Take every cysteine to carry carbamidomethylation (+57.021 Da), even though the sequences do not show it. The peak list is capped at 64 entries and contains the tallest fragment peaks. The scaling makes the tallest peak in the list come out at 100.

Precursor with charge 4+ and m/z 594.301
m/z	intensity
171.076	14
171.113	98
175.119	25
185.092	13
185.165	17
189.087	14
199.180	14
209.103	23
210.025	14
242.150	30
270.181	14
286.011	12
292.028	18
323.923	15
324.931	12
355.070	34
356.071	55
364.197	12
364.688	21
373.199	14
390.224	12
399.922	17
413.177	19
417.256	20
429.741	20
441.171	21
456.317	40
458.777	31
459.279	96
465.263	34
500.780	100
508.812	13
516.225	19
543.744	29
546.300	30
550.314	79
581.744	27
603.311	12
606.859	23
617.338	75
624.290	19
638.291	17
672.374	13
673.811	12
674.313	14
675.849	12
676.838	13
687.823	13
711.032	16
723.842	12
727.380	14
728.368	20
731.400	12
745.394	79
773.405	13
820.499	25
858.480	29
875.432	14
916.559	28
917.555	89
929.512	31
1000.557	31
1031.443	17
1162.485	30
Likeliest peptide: STDHPKYSDMIVAAIQAEKNR
Posterior probability: 99%
Competing matches: n/a
Molecular formula: C101H164N30O34S; Calculated mass: 2373.1747 Da; Backbone bonds with an ion: 14 of 20; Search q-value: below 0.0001; Residues the ladder does not order: S1-T2, D3-H4, P5-Y7, S8-D9, K19-N20
Fragment annotation: y9(2+) 500.780, internal VA 171.113, y6 745.394, y10(2+) 550.314, y5 617.338, y8(2+) 465.263, y8 929.512, y9 1000.557, b10 1162.485, y4 546.300, internal IQ 242.150, y7 858.480, b10(2+) 581.744, y1 175.119, y11(2+) 606.859, b4 441.171, y6-17(2+) 364.688, y3 417.256, y6-17 728.368, y7(2+) 429.741, b9(2+) 516.225, a4 413.177, b11(2+) 638.291, b9 1031.443, y6(2+) 373.199, y6-18 727.380, b2 189.087, b2-18 171.076, b12(2+) 687.823, y12(2+) 672.374, y14(2+) 773.405, y6-18(2+) 364.197

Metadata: The study's record names Homo sapiens and Mus musculus. Proteolysis: trypsin. Instrument | Q Exactive.